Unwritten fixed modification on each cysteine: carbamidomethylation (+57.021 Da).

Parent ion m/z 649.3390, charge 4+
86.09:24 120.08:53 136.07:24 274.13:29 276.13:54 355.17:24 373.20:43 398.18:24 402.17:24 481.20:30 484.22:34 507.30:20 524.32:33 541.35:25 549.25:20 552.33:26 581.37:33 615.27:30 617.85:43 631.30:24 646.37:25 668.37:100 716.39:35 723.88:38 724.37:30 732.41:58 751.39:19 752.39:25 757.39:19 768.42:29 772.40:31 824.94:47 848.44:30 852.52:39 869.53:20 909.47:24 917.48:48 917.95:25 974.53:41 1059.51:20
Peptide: FQLCVLGQNAQTMAYNITPLRR [0.90]
Modified residues: only the fixed ones | Chemical formula: C113H184N34O32S2 | Theoretical neutral mass: 2593.3257 Da | Error: +0.4 ppm | Intensity explained: 53% | Protein match: Cold shock domain-containing protein E1 (CSDE1, O75534) | Position in protein: 654-675 | Protein's organism: Homo sapiens | Observed mass: 2593.327 Da
Peaks accounted for: {"668.37": "y11^2+", "732.41": "y12^2+", "276.13": "b2", "120.08": "imm. F", "917.48": "y16^2+", "824.94": "y14^2+", "373.20": "int. LCV", "617.85": "y10^2+", "852.52": "y7-17", "723.88": "y12-17^2+", "524.32": "y4-17", "274.13": "int. LC", "552.33": "y9^2+", "541.35": "y4", "631.30": "b5-17", "549.25": "b4", "869.53": "y7"}

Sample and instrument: The sample comes from Homo sapiens. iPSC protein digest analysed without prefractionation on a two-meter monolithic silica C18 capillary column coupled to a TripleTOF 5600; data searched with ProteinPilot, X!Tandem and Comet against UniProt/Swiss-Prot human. Conditions of this sample: strain: 414C2 induced pluripotent stem cell line; material: cells. Protease: trypsin. The spectra were recorded on TripleTOF 5600.